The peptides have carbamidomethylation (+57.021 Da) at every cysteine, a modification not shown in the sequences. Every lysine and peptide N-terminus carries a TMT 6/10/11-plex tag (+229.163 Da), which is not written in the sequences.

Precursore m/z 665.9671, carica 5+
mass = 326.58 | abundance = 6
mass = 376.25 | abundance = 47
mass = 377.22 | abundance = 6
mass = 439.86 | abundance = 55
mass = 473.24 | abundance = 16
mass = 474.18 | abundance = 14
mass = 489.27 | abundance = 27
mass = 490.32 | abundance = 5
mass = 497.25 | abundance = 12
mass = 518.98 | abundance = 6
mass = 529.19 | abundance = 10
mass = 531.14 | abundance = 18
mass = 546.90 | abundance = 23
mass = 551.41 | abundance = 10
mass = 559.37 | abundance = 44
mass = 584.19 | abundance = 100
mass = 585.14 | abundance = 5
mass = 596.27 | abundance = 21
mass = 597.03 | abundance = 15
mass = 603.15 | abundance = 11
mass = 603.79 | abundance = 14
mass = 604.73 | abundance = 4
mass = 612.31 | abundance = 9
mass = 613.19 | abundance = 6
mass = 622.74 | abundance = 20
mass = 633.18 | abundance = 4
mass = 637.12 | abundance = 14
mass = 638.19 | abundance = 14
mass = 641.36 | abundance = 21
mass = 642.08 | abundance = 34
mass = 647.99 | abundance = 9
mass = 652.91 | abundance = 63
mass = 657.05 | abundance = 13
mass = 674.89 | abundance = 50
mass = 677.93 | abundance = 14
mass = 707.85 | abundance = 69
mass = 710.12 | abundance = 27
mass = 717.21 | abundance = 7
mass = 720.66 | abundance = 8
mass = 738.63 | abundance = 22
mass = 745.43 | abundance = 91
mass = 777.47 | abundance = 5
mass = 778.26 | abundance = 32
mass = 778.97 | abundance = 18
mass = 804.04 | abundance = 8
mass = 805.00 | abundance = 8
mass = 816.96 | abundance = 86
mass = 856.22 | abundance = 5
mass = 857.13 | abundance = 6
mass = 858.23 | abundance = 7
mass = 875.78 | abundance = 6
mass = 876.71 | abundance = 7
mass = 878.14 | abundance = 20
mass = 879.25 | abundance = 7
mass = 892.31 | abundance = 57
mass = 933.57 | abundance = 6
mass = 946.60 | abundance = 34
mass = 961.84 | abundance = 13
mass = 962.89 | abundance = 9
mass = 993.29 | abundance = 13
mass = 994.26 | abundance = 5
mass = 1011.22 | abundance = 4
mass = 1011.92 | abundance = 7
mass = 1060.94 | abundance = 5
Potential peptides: {"RDFVDHIDLVDPVDGVVLVDPEYLK": "99%"}
Elemental formula: C147[13C]8H243N33[15N]2O45
Theoretical neutral mass: 3324.8011 Da
Mass error: -0.6 ppm
Backbone bonds with an ion: 11 of 24
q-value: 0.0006
Order taken from the database: R1-P12, V13-D14, P21-E22
Fragment matches:
- y1, 376.25
- y1 isotope, 377.22
- y5²⁺, 439.86
- a2, 473.24
- y2, 489.27
- y2 isotope, 490.32
- y6²⁺, 497.25
- y7²⁺, 546.90
- b12³⁺, 551.41
- b14³⁺, 622.74
- y9²⁺, 652.91
- b16³⁺, 674.89
- b17³⁺, 707.85
- b18³⁺, 745.43
- b20³⁺, 816.96
- b22³⁺, 892.31
- b14²⁺, 933.57
- b23³⁺, 946.60
- b15²⁺, 961.84
- y6 or y16²⁺, 993.29
- b17²⁺, 1060.94

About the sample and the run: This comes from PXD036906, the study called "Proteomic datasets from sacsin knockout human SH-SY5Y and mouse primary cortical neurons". The sample derives from Mus musculus. Enzymatic digestion was performed using trypsin. Method used for fragmentation: CID. Fragment m/z values are accurate only to about 0.5.